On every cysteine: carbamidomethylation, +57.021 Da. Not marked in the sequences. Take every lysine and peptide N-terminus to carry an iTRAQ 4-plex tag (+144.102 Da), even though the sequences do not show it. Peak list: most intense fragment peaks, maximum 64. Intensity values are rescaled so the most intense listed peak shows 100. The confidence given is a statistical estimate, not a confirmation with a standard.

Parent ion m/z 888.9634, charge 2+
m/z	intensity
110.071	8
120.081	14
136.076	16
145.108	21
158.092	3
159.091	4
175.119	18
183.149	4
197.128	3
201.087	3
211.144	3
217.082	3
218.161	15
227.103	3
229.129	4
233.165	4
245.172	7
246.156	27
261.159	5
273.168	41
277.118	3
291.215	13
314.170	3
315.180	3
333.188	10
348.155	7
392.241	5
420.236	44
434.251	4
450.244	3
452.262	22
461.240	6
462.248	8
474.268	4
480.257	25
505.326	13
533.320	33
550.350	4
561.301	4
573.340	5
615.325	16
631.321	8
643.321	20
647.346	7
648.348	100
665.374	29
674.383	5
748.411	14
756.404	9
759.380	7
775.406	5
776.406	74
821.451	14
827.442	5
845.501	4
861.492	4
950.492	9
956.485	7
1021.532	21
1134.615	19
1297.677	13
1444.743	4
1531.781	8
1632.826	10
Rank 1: TSFYLAEFLVSEAR - 98%
Mods: only the fixed ones; Precursor error: -5.3 ppm; Bond coverage: 11 of 13; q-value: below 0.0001; From protein: Gamma-glutamyl hydrolase (Ggh, Q9Z0L8); Residues the ladder does not order: V10-E12
Ion assignments: 175.119 y1, 561.301 y5, 674.383 y6, 821.451 y7, 950.492 y8, 1021.532 y9, 1134.615 y10, 1297.677 y11, 1444.743 y12, 246.156 b1, 333.188 b2, 480.257 b3, 643.321 b4, 756.404 b5, 827.442 b6, 956.485 b7, 1531.781 b12, 158.092 y1-17, 229.129 y2-17, 315.180 b2-18, 462.248 b3-18, 218.161 a1, 452.262 a3, 615.325 a4, 314.170 internal LAE, 348.155 internal AEF, 461.240 internal LAEF, 120.081 immonium F, 136.076 immonium Y, 145.108 cleaved tag

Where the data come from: Sample from Mus musculus. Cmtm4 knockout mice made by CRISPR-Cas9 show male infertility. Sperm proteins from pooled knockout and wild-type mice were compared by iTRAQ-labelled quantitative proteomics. The sample: material: sperm; itraq mix: Cmtm4 knockout and wild type. Enzyme: trypsin. The instrument was Q Exactive.